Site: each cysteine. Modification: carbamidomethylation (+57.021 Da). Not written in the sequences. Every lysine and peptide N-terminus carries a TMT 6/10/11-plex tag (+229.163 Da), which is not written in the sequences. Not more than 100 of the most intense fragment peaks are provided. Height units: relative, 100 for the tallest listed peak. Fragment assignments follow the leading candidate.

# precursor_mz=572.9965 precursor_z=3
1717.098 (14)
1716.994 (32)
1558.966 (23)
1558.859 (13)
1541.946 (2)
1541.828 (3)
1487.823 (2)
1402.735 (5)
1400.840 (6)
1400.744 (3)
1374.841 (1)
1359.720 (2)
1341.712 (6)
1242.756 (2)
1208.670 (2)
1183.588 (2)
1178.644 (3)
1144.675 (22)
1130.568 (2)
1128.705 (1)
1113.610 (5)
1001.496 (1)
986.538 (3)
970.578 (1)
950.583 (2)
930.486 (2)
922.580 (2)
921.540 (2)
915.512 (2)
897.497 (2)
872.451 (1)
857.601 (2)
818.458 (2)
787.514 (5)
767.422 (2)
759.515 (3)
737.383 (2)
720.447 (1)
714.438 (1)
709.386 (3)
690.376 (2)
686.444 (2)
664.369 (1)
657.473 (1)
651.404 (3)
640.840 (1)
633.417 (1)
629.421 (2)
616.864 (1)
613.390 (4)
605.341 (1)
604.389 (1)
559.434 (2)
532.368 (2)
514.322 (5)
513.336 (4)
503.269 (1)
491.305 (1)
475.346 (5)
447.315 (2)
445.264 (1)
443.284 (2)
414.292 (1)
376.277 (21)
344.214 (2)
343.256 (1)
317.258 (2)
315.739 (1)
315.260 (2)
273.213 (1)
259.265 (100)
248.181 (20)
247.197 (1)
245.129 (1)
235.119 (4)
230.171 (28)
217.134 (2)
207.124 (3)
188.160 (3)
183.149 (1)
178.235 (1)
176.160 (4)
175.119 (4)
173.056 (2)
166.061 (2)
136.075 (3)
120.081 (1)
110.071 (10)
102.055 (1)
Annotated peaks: immonium E at 102.055; immonium Y at 136.075; tag ion at 230.171; y1 at 376.277; y2 at 491.305; a1 at 559.434; y3 at 604.389; b6-NH3++ at 605.341; a3 at 759.515; y4 at 767.422; b3 at 787.514; a4 at 922.580; y5 at 930.486; b4 at 950.583; b5 at 1113.610; y7 at 1130.568; b6-H2O at 1208.670; b7 at 1341.712; precursor at 1716.994
Match: KAEYM[+31.9898]LDK [40%] or something else [60%]
Observed mass: 1715.968 Da

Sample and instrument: Sample origin: Bacillus subtilis PY79. Experimental condition: strain: PY79; material: mature spores; extract: high pH reversed-phase peptide fraction; fraction: 5. Proteins were proteolysed with trypsin. Mass spectrometer: Orbitrap Fusion.